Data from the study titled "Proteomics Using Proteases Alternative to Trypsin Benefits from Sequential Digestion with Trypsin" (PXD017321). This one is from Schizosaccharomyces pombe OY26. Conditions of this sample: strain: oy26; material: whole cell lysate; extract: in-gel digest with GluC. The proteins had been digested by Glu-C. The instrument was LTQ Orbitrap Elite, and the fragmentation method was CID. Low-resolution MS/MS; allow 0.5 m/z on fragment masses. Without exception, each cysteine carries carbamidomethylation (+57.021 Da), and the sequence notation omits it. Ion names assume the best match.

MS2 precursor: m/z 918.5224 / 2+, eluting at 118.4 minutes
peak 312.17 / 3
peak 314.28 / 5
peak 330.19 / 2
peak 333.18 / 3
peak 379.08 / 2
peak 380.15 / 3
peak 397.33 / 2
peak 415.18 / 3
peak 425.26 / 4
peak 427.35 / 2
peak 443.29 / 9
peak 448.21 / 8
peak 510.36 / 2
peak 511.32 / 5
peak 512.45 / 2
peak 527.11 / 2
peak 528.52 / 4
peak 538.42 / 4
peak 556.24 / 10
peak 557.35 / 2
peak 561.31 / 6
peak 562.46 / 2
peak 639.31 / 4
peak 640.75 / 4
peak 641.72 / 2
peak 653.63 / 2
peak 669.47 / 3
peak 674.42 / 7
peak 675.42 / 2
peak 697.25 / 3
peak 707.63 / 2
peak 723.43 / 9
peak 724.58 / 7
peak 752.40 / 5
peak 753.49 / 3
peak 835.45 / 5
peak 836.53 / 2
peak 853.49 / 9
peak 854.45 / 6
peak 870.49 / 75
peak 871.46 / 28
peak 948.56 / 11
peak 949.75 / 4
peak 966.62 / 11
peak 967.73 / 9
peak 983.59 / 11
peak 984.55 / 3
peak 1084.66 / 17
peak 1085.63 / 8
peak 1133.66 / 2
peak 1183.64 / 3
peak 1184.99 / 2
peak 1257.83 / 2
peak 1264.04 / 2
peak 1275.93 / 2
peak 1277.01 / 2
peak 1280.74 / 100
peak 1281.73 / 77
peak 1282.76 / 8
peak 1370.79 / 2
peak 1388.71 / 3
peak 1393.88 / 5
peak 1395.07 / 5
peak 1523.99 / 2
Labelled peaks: y12 at 1280.74; y12 isotope at 1281.73; y8 at 870.49; y8 isotope at 871.46; y10 at 1084.66; b9 at 966.62; y9 at 983.59; b9-18 at 948.56; b5 at 556.24; b8 at 853.49; b4 at 443.29; y4 at 448.21; y10 isotope at 1085.63; y6 at 674.42; y5 at 561.31; b8 isotope at 854.45; y13 at 1393.88; b8-18 at 835.45; b7 at 752.40; b3 at 314.28; y13 isotope at 1395.07; b9-18 isotope at 949.75; b5-18 at 538.42; b4-18 at 425.26; y3 at 333.18; y11 at 1183.64; y9 isotope at 984.55; a4 at 415.18; b8-18 isotope at 836.53; b13-18 at 1370.79; y5 isotope at 562.46; b5 isotope at 557.35; b12-18 at 1257.83; y6 isotope at 675.42
Candidate sequences:
1) LEAELPVTIPVIIDGKE [firm, 99%]
Precursor error: +0.6 ppm
Intensity explained: 82%
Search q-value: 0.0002
From protein: Probable delta-1-pyrroline-5-carboxylate dehydrogenase (SPBC24C6.04, O74766)
Neutral mass: 1835.030 Da
Residues the ladder does not order: L1-A3, P10-V11, G15-E17